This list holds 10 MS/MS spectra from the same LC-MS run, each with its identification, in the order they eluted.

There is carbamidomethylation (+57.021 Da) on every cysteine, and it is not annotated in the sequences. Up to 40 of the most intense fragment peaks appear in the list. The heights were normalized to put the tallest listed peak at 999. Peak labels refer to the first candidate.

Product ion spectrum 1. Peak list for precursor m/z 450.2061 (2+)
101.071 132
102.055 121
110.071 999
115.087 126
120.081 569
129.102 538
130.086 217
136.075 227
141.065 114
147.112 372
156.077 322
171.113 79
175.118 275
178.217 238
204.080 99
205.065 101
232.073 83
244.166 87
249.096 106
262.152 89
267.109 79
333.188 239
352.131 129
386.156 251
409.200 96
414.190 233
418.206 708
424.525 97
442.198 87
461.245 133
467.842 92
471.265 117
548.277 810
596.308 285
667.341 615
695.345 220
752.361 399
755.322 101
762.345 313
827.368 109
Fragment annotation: 175.118 is y1 +R | 262.152 is y2 +S | 333.188 is y3 +A | 461.245 is y4 +Q | 548.277 is y5 +S | 695.345 is y6 +F | 752.361 is y7 +G | 205.065 is b2 +M[+15.9949]G | 352.131 is b3 +F | 141.065 is b2-64 | 418.206 is precursor-64^2 | 101.071 is imm Q | 120.081 is imm F
Rank 1: M[+15.9949]GFSQASR, probability 0.99
Share of listed intensity explained: 39%

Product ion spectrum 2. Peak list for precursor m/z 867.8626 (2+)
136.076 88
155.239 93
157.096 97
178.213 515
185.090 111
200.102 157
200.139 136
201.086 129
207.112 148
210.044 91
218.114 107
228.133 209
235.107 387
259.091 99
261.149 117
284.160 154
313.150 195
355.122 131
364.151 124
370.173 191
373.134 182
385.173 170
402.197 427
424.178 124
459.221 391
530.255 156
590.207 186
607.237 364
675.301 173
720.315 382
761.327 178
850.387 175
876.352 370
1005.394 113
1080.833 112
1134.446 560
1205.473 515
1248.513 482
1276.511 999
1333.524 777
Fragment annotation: 218.114 is y2 +QA | 402.197 is y4 +PS | 459.221 is y5 +G | 530.255 is y6 +A | 761.327 is b6 | 876.352 is b7 +D | 1005.394 is b8 +E | 1134.446 is b9 +E | 1205.473 is b10 +A | 1276.511 is b11 +A | 1333.524 is b12 +G | 200.102 is y2-18 | 201.086 is y2-17 | 385.173 is y4-17 | 1248.513 is a11 | 157.096 is internal-PS-28 | 185.090 is internal-PS | 259.091 is internal-EE | 313.150 is internal-PSQ | 370.173 is internal-GPSQ
Rank 1: DRWSSEDEEAAGPSQA, probability 0.99
Share of listed intensity explained: 62%

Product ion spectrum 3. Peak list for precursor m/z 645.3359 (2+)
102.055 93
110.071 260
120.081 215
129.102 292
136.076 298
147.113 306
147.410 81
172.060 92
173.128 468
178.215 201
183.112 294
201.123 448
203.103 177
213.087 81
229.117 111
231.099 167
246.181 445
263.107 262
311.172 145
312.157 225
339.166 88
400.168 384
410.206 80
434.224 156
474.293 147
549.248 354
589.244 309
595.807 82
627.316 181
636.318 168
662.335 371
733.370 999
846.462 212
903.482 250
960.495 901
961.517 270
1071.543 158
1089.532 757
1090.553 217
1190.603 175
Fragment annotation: 147.113 is y1 +K | 434.224 is y4 +ETG | 549.248 is y5 +D | 662.335 is y6 +L | 733.370 is y7 +A | 846.462 is y8 +I | 903.482 is y9 +G | 960.495 is y10 +G | 1089.532 is y11 +E | 1190.603 is y12 +T | 595.807 is y12^2 | 201.123 is b2 +VT | 129.102 is y1-18 | 1071.543 is y11-18 | 183.112 is b2-18 | 312.157 is b3-18 | 173.128 is a2 | 636.318 is precursor-18^2 | 203.103 is internal-TE-28 | 213.087 is internal-TE-18 | 229.117 is internal-LD | 231.099 is internal-TE | 102.055 is imm E | 1090.553 is y11+i
Rank 1: VTEGGIALDETGK, probability 0.99
Share of listed intensity explained: 68%

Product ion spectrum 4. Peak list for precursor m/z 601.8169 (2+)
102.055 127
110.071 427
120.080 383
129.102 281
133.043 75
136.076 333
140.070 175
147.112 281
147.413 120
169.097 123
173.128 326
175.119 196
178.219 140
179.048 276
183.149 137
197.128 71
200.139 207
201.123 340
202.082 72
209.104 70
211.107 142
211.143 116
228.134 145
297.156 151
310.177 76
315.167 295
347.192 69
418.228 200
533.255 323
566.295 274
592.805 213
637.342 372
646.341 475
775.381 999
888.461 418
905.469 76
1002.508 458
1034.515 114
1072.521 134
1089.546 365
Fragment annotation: 147.112 is y1 +K | 347.192 is y3 +AE | 418.228 is y4 +A | 533.255 is y5 +D | 646.341 is y6 +L | 775.381 is y7 +E | 888.461 is y8 +L | 1002.508 is y9 +N | 1089.546 is y10 +S | 201.123 is b2 +LS | 315.167 is b3 +N | 129.102 is y1-18 | 1072.521 is y10-17 | 297.156 is b3-18 | 173.128 is a2 | 592.805 is precursor-18^2 | 200.139 is internal-NL-28 | 202.082 is internal-SN | 228.134 is internal-NL | 102.055 is imm E
Rank 1: LSNLELDAAEK, probability 0.99
Share of listed intensity explained: 61%

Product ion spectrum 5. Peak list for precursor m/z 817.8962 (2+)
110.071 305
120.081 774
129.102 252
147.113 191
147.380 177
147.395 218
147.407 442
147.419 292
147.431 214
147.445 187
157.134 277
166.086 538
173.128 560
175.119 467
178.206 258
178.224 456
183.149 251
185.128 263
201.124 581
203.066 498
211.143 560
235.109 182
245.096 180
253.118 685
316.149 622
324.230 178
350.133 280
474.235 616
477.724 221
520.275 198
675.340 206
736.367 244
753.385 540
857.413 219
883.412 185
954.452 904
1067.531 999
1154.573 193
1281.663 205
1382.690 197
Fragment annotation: 166.086 is y1 +F | 253.118 is y2 +S | 185.128 is b2 +AL | 736.367 is b8 | 883.412 is b9 +M[+15.9949] | 954.452 is b10 +A | 477.724 is b10^2 | 1067.531 is b11 +I | 1154.573 is b12 +S | 1382.690 is b14 +LD | 235.109 is y2-18 | 350.133 is y3-18 | 157.134 is a2 | 173.128 is internal-IS-28 | 201.124 is internal-IS | 203.066 is internal-DS | 316.149 is internal-SLD | 110.071 is imm H | 120.081 is imm F
Rank 1: ALGTAAHNM[+15.9949]AISLDSF, probability 0.99
Share of listed intensity explained: 57%

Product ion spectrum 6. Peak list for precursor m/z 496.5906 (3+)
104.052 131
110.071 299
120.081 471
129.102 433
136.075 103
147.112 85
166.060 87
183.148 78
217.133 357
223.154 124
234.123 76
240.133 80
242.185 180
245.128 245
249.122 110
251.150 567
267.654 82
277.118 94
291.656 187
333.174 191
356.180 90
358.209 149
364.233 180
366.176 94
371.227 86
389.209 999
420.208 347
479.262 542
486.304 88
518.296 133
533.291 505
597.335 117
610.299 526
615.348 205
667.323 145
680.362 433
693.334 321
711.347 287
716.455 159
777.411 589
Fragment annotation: 420.208 is y4 | 533.291 is y5 +L | 680.362 is y6 +F | 777.411 is y7 +P | 389.209 is y7^2 | 251.150 is b2 +LH | 364.233 is b3 +I | 479.262 is b4 +D | 240.133 is b4^2 | 610.299 is b5 +M | 711.347 is b6 +T | 356.180 is b6^2 | 693.334 is b6-18 | 223.154 is a2 | 217.133 is internal-PF-28 | 242.185 is internal-LK | 245.128 is internal-PF | 358.209 is internal-PFL | 366.176 is internal-HID | 371.227 is internal-LKE | 486.304 is internal-PFLK | 518.296 is internal-FLKE | 615.348 is internal-PFLKE | 104.052 is imm M | 110.071 is imm H | 120.081 is imm F
Rank 1: LHIDMTPFLKESG, probability 0.99
Share of listed intensity explained: 80%

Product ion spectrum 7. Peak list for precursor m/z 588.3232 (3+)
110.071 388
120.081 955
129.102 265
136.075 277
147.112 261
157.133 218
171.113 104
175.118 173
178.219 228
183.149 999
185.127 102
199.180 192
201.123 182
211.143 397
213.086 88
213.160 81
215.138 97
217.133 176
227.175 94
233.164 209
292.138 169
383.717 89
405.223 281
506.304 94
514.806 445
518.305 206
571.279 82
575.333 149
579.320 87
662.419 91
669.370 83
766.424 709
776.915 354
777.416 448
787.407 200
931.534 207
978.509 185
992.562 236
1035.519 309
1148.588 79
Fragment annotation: 175.118 is y1 +R | 506.304 is y4 +ALF | 669.370 is y5 +Y | 766.424 is y6 +P | 383.717 is y6^2 | 978.509 is y8 +PD | 1035.519 is y9 +G | 1148.588 is y10 +L | 776.915 is y14^2 | 211.143 is b2 +PL | 183.149 is a2 | 157.133 is internal-AL-28 | 171.113 is internal-LG | 185.127 is internal-AL | 199.180 is internal-LL-28 | 213.086 is internal-PD | 227.175 is internal-LL | 292.138 is internal-PGH | 405.223 is internal-LPGH | 518.305 is internal-PGHLL | 575.333 is internal-PGHLLG | 110.071 is imm H | 120.081 is imm F | 136.075 is imm Y | 777.416 is y14^2+i
Rank 1: PLPGHLLGPDPYALFR, probability 0.90
Share of listed intensity explained: 72%

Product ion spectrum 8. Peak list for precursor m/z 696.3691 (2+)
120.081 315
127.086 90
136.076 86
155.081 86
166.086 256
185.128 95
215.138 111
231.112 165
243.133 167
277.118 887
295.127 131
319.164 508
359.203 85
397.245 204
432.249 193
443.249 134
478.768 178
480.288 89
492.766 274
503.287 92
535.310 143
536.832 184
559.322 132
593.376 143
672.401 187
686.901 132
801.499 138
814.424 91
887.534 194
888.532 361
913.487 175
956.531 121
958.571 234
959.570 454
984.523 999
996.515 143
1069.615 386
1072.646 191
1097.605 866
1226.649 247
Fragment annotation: 166.086 is y1 +F | 295.127 is y2 +E | 996.515 is y8 | 155.081 is b2 +GP | 814.424 is b7 | 913.487 is b8 +V | 984.523 is b9 +A | 492.766 is b9^2 | 1097.605 is b10 +I | 1226.649 is b11 +E | 277.118 is y2-18 | 127.086 is a2 | 956.531 is a9 | 1069.615 is a10 | 185.128 is internal-AI | 215.138 is internal-IE-28 | 243.133 is internal-IE | 120.081 is imm F
Rank 1: GPLQFRDVAIEF, probability 0.99
Share of listed intensity explained: 56%

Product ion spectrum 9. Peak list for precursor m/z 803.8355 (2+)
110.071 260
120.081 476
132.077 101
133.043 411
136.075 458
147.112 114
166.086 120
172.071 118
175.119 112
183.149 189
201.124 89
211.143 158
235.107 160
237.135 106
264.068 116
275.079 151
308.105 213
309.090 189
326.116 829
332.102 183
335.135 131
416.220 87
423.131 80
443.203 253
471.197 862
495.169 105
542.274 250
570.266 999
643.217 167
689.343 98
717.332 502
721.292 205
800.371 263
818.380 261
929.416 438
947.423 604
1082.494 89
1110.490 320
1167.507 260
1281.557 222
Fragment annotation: 166.086 is y1 +F | 326.116 is y2 +C | 471.197 is b4 | 570.266 is b5 +V | 717.332 is b6 +F | 818.380 is b7 +T | 947.423 is b8 +E | 1110.490 is b9 +Y | 1167.507 is b10 +G | 1281.557 is b11 +N | 721.292 is b12^2 +C | 308.105 is y2-18 | 423.131 is y3-17 | 643.217 is y5-17 | 800.371 is b7-18 | 929.416 is b8-18 | 235.107 is a2 | 443.203 is a4 | 542.274 is a5 | 689.343 is a6 | 1082.494 is a9 | 172.071 is internal-GN | 237.135 is internal-HV | 275.079 is internal-NC | 332.102 is internal-GNC | 335.135 is internal-YGN | 495.169 is internal-YGNC | 110.071 is imm H | 120.081 is imm F | 133.043 is imm C(cam) | 136.075 is imm Y
Rank 1: DFAHVFTEYGNCF, probability 0.99
Share of listed intensity explained: 89%

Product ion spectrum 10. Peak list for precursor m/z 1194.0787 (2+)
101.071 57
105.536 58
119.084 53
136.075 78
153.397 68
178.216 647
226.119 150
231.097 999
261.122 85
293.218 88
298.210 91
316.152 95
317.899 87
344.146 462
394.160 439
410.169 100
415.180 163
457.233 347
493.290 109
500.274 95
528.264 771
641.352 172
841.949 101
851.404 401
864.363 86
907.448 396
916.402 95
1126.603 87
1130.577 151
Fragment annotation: 231.097 is y2 +PD | 394.160 is y3 +Y | 344.146 is b3 +DDI | 457.233 is b4 +I | 528.264 is b5 +A | 641.352 is b6 +L | 316.152 is a3 | 500.274 is a5 | 226.119 is internal-PQ | 261.122 is internal-YP | 298.210 is internal-IIA | 101.071 is imm Q | 136.075 is imm Y
Rank 1: DDIIALYPQLM[+15.9949]HLDPEIYPD, probability 0.90
Share of listed intensity explained: 59%

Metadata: Synthetic tryptic peptides representing human proteins were made in pools of about 1,000 peptides and measured by LC-MS/MS. Runs differ by peptide pool and by fragmentation method (HCD, CID, ETD, EThCD), to build a spectral library for deep-learning spectrum prediction. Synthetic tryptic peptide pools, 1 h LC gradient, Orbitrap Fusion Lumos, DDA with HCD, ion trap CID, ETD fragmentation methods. Conditions of this sample: run type: standard; material: synthetic tryptic peptide pool. Fragmentation method: HCD. No biological sample was used; the peptides were synthesised.